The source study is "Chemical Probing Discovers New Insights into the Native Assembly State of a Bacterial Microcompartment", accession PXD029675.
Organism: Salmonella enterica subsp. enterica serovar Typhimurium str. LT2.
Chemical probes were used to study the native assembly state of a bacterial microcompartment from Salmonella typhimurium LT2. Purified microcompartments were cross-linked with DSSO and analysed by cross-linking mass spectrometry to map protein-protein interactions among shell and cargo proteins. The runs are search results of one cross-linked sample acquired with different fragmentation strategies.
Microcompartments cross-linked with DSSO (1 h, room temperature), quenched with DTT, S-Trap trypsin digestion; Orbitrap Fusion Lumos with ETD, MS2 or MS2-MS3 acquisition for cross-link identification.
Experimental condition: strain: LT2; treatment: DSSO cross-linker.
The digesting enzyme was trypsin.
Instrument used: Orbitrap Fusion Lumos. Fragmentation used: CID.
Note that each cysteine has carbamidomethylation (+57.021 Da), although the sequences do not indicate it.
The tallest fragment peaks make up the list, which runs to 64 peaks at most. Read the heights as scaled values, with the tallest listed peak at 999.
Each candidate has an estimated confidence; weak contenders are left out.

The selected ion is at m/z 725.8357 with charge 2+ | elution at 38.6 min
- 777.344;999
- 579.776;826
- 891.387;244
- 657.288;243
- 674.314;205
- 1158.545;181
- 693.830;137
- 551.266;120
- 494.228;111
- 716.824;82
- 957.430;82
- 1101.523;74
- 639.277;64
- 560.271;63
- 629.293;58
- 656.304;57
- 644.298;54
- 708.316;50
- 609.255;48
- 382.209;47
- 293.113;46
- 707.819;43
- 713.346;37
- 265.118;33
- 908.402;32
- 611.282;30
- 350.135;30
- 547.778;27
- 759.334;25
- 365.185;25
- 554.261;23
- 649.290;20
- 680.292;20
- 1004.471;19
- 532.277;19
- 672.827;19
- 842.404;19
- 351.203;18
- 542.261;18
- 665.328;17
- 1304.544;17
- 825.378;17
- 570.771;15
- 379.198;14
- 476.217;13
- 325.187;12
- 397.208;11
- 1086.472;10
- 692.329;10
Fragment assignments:
mz,ion
365.185,y3+ +M[+15.9949]AK
494.228,y4+ +E
609.255,y5+ +D
680.292,y6+ +A
777.344,y7+ +P
891.387,y8+ +N
1004.471,y9+ +L
1101.523,y10+ +P
551.266,y10++
1158.545,y11+ +G
579.776,y11++
644.298,y12++ +E
293.113,b2+ +YE
350.135,b3+ +G
560.271,b5+ +PL
674.314,b6+ +N
842.404,b8+ +PA
957.430,b9+ +D
1086.472,b10+ +E
1304.544,b12+ +M[+15.9949]A
476.217,y4-H2O+
713.346,y7-CH4SO+
759.334,y7-H2O+
547.778,y11-CH4SO++
570.771,y11-H2O++
542.261,b5-H2O+
656.304,b6-H2O+
657.288,b6-NH3+
825.378,b8-NH3+
265.118,a2+
532.277,a5+
693.830,precursor-CH4SO++
716.824,precursor-H2O++
325.187,internal PLN
382.209,internal GPLN
397.208,internal EGPL
Best hit: YEGPLNPADEM[+15.9949]AK
Estimated probability: 99%
Error: +8.4 ppm
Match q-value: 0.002
Residues the ladder does not order: M11-A12